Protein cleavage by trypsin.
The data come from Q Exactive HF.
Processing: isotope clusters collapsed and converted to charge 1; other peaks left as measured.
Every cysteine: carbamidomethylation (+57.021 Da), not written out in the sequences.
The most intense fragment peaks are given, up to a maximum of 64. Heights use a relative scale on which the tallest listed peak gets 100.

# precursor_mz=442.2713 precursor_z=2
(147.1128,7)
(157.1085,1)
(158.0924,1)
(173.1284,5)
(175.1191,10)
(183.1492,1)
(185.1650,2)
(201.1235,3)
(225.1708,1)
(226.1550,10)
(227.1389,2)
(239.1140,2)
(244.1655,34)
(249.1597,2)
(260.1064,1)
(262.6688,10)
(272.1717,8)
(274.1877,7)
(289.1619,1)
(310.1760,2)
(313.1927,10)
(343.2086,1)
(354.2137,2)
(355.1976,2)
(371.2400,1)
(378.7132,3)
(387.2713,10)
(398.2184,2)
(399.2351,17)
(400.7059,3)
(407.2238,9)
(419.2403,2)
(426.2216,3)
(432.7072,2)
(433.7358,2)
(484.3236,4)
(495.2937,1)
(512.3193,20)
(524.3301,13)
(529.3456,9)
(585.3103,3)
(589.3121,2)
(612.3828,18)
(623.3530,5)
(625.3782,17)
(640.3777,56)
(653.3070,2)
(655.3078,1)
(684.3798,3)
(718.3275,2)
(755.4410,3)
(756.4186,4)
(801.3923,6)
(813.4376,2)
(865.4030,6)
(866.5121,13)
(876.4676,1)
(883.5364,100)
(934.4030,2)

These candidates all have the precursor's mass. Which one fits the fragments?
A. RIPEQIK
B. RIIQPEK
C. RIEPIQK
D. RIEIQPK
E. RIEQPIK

Answer: D

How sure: 99%
Peak annotations: 147.1128 y1, 226.1550 y2-18, 227.1389 y2-17, 244.1655 y2, 354.2137 y3-18, 355.1976 y3-17, 371.2400 a3, 399.2351 b3, 484.3236 a4, 495.2937 b4-17, 512.3193 b4, 612.3828 a5, 623.3530 b5-17, 640.3777 b5, 883.5364 p